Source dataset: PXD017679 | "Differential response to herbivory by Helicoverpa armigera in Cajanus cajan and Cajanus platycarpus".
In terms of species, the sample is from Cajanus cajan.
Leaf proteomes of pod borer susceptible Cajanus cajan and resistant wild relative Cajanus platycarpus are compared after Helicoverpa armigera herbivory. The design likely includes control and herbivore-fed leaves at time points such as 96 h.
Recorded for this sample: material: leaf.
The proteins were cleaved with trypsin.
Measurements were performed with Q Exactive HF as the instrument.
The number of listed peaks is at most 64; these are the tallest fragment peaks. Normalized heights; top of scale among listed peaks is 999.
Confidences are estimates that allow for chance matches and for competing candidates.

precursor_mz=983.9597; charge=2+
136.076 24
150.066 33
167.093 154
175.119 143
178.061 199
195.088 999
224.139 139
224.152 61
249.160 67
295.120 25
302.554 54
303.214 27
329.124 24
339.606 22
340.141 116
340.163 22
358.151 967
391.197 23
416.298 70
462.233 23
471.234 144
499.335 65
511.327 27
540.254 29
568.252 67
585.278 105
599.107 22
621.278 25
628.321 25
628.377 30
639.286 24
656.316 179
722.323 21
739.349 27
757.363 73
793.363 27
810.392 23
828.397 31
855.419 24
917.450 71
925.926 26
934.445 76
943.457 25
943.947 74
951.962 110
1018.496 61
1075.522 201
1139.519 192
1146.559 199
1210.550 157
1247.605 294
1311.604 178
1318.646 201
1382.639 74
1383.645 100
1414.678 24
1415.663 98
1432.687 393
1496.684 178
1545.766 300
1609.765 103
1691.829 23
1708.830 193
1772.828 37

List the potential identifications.
1) GHYLNATAGTC(cam)EEM(ox)IKR - high

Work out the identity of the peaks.
- 136.076: imm Y
- 167.093: a2
- 175.119: y1
- 195.088: b2
- 303.214: y2
- 340.141: b3-18
- 358.151: b3
- 391.197: internal-YLN
- 416.298: y3
- 462.233: internal-YLNA
- 471.234: b4
- 499.335: y4-64
- 568.252: b5-17
- 585.278: b5
- 628.321: a6
- 628.377: y5-64
- 639.286: b6-17
- 656.316: b6
- 739.349: b7-18
- 757.363: b7
- 810.392: b8-18
- 828.397: b8
- 917.450: y7-64
- 951.962: prec-64^2
- 1018.496: y8-64
- 1075.522: y9-64
- 1139.519: y9
- 1146.559: y10-64
- 1210.550: y10
- 1247.605: y11-64
- 1311.604: y11
- 1318.646: y12-64
- 1382.639: y12
- 1383.645: y12+i
- 1432.687: y13-64
- 1496.684: y13
- 1545.766: y14-64
- 1609.765: y14
- 1708.830: y15-64
- 1772.828: y15

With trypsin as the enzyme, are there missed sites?
1 in total, after K16.

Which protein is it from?
Ribulose bisphosphate carboxylase large chain (rbcL, O63094), residues 237 to 253 (other genes whose proteins hold it: 1).

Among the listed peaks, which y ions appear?
y1, y2, y3, y9, y10, y11, y12, y13, y14 and y15.